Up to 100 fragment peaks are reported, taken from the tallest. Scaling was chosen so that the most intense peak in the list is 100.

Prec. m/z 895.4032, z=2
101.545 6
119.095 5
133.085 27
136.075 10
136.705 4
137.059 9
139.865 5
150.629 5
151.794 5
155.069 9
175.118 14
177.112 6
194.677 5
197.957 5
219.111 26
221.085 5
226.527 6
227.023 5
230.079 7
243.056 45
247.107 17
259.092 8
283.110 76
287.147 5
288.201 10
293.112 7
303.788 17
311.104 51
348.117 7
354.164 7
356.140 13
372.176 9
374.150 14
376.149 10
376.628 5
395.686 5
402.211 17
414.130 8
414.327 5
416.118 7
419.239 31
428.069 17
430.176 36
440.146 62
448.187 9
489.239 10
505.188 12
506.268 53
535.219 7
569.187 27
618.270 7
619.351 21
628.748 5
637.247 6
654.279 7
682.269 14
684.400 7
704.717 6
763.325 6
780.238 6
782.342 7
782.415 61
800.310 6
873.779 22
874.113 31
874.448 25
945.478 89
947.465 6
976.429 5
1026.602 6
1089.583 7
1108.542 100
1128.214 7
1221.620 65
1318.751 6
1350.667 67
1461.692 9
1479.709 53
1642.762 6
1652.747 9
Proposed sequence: M[+15.9949]YEQ[+0.9840]LYYYLSPFR, 99%
PTMs: oxidation on M1 and deamidation on Q4; Chemical formula: C86H116N16O24S; Monoisotopic mass: 1788.8069 Da; Precursor error: -8.4 ppm; Share of listed intensity explained: 64%; Cleavages seen: 11 of 12; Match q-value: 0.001; Order taken from the database: P11-F12
What each peak is: Y immonium 136.08, y1 175.12, b2-CH4SO 247.11, internal-EQ[+0.9840] 259.09, a2 283.11, internal-YE 293.11, b2 311.10, internal-EQ[+0.9840]L-H2O 354.16, internal-EQ[+0.9840]L 372.18, b3-CH4SO 376.15, y3-NH3 402.21, y3 419.24, b3 440.15, y4-NH3 489.24, b4-CH4SO 505.19, y4 506.27, b4 569.19, b5-CH4SO 618.27, y5 619.35, a5 654.28, b5 682.27, y6 782.42, y7 945.48, y8 1108.54, y9 1221.62, y10 1350.67, y11-H2O 1461.69, y11 1479.71, y12 1642.76

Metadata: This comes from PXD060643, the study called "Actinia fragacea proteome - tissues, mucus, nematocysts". Taxon: Actinia fragacea. enzyme=trypsin. Setup: Q Exactive HF, HCD.